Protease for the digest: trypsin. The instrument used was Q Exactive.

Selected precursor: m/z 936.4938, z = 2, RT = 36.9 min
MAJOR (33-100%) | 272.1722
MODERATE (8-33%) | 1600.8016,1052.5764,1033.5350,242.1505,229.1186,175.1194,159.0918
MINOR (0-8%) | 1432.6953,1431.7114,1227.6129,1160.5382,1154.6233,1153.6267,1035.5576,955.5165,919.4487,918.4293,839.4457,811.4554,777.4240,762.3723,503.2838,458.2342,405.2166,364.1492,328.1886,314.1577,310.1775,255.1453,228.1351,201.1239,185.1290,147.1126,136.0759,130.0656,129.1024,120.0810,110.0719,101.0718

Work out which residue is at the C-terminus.
Arginine, symbol R.

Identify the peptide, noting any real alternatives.
EVVIGFGHPVYTVSDPR [90%]

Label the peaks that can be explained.
110.07 -> imm H; 120.08 -> imm F; 136.08 -> imm Y; 175.12 -> y1; 201.12 -> a2; 229.12 -> b2; 255.15 -> y2-NH3; 272.17 -> y2; 310.18 -> b3-H2O; 328.19 -> b3; 839.45 -> b8; 919.45 -> y8-NH3; 1033.54 -> y9; 1035.56 -> b10; 1227.61 -> y11; 1431.71 -> y13; 1600.80 -> b15

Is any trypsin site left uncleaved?
No missed sites.